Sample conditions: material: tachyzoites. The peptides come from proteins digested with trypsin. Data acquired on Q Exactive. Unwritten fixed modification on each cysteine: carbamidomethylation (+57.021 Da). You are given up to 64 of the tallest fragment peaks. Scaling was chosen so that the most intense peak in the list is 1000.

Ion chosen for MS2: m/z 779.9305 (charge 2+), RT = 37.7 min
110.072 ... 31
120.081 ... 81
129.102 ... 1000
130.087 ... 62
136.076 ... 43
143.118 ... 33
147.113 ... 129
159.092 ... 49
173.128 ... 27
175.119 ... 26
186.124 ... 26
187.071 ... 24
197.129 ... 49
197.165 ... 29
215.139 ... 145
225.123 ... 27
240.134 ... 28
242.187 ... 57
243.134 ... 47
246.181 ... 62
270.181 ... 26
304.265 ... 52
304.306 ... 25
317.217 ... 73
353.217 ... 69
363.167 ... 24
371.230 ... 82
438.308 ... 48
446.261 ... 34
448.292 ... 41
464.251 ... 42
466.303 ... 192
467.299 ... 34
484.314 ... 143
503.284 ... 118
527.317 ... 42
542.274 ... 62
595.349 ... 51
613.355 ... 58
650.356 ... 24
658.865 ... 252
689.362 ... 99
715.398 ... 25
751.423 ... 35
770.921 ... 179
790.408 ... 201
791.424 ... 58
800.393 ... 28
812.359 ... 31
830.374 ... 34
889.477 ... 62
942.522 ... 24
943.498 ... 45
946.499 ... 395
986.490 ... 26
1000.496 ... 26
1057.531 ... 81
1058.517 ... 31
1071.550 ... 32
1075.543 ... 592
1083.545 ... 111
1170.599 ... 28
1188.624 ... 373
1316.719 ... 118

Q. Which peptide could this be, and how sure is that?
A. EIKIEGVTWGEAVK
Match confidence: 0.99

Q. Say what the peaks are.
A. y1-18 (129.102), y1-17 (130.087), y1 (147.113), W immonium (159.092), EG internal (187.071), a2 (215.139), b2-18 (225.123), IK internal (242.187), b2 (243.134), y2 (246.181), y3 (317.217), b3-18 (353.217), b3 (371.230), y4 (446.261), b4-18 (466.303), b4 (484.314), y5 (503.284), b5-18 (595.349), b5 (613.355), y12-17^2 (650.356), y12^2 (658.865), y6 (689.362), p-18^2 (770.921), y7 (790.408), y8 (889.477), y9 (946.499), y10-18 (1057.531), y10-17 (1058.517), y10 (1075.543), y11 (1188.624), y12 (1316.719)

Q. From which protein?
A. EF-1 guanine nucleotide exchange domain-containing protein (TGGT1_226410, S7UX25), residues 239 to 252.

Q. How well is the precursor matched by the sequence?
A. Against the calculated m/z of 779.9274, the error is +4.0 ppm.